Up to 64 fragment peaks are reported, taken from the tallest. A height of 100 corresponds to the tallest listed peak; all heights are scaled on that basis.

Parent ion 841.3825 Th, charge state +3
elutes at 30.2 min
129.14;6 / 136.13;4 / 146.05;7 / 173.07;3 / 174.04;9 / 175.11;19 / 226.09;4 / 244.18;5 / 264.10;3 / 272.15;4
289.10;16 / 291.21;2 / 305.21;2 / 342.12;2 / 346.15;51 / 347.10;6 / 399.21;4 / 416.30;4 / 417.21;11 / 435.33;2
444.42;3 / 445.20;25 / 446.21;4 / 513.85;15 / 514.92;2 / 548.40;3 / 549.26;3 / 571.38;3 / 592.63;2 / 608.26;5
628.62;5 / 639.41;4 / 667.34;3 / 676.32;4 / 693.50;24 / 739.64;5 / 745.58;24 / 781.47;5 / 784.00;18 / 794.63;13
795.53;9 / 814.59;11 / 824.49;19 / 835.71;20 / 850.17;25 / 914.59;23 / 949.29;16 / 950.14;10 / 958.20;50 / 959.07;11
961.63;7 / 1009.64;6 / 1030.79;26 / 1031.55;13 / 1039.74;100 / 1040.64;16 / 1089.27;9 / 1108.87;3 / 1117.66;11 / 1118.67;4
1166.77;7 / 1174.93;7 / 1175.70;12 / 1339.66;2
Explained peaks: 175.11 [y1] | 264.10 [y4(2+)] | 513.85 [y8(2+)] | 571.38 [y9(2+)] | 628.62 [y10(2+)] | 814.59 [y13(2+)] | 850.17 [y14(2+)] | 914.59 [y15(2+)] | 958.20 [y16(2+)] | 1039.74 [y17(2+)] | 1089.27 [y18(2+)] | 1117.66 [y19(2+)] | 745.58 [y19(3+)] | 174.04 [b1] | 289.10 [b2] | 346.15 [b3] | 445.20 [b4] | 608.26 [b5] | 146.05 [a1] | 417.21 [a4] | 667.34 [a6] | 835.71 [precursor-H2O(3+)] | 136.13 [imm(Y)] | 446.21 [b4 M+1]
Suggested sequence: (ac)-MDGVYSEANEENDNTQRPVRR
Confidence: 0.99
Formula: C101H160N34O40S
Monoisotopic mass: 2521.1252 Da
Bond coverage: 13 of 20
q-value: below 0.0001
From protein: Outer kinetochore KNL1 complex subunit KNL1 (Knl1, Q66JQ7)
Protein's organism: Mus musculus
Order taken from the database: N9-E11, N14-R17, P18-R20

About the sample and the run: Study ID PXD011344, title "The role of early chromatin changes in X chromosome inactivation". Origin (species): Mus musculus. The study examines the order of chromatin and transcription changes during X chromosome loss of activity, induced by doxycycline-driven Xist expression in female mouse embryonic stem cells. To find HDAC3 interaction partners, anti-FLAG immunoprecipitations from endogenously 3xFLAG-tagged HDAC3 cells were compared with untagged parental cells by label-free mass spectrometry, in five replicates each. Conditions of this sample: strain: TX1072 female embryonic stem cell line or derived clone; material: embryonic stem cell nuclear extract; extract: anti-FLAG immunoprecipitation, on-bead digest. Digestion enzyme: trypsin. MS2 spectra: HCD, acquired on Orbitrap Fusion. Expect fragment mass errors of up to 0.5 m/z.